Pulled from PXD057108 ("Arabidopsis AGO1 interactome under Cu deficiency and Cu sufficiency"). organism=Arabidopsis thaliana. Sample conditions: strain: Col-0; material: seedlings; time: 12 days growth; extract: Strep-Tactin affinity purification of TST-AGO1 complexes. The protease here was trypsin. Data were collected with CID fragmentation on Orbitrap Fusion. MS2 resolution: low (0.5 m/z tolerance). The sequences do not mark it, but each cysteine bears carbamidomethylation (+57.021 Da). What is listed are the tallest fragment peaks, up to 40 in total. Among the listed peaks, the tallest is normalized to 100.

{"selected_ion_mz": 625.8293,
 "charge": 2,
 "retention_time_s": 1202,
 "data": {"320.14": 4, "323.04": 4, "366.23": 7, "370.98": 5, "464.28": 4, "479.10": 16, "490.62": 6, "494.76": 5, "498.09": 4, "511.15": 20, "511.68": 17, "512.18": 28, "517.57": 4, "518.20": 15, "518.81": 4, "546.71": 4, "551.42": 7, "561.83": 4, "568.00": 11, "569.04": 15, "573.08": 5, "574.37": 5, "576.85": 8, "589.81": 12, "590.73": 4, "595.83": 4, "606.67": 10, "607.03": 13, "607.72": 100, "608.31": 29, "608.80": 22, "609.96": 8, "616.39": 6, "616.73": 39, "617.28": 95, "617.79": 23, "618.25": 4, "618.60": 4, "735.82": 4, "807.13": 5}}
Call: QNTTAKPATYR [0.90]
Formula: C53H87N17O18 | Theoretical neutral mass: 1249.6415 Da | Error: +2.0 ppm | Explained intensity: 36% | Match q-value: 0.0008 | Measured neutral mass: 1249.644 Da
Assigned peaks:
mz,ion
320.14,y2-H2O
498.09,b5-H2O
561.83,y10++
607.72,y5
616.39,a6
617.28,precursor-H2O++